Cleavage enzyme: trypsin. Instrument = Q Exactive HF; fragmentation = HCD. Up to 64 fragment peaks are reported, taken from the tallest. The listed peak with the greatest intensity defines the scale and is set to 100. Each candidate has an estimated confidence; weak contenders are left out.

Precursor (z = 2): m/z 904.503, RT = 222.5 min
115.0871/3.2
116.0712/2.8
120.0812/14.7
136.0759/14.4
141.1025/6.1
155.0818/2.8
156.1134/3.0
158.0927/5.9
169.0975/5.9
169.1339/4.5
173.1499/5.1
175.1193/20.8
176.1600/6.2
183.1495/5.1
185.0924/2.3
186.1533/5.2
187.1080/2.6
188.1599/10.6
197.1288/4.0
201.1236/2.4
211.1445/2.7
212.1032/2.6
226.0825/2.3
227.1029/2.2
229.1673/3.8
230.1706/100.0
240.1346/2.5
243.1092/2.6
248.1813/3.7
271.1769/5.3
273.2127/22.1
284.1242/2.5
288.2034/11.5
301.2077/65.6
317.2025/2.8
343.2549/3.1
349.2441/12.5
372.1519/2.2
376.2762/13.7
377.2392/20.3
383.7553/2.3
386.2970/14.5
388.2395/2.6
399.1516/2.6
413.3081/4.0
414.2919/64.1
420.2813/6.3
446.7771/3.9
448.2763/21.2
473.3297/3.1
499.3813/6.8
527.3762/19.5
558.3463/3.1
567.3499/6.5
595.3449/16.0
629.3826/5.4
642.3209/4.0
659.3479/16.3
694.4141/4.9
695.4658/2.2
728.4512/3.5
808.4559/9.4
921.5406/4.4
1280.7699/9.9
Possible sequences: {"(tmt)-FAFVNILDNQELR": "high, 99%"}
Bond coverage: 9 of 12 | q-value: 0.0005 | Neutral mass: 1806.991 Da
Fragment assignments:
120.08,imm(F)
158.09,y1-17
175.12,y1
230.17,intact tag
271.18,y2-17
288.20,y2
349.24,a1
372.15,internal NQE
377.24,b1
420.28,a2
448.28,b2
567.35,a3
595.34,b3
642.32,y5-17
659.35,y5
694.41,b4
808.46,b5
921.54,b6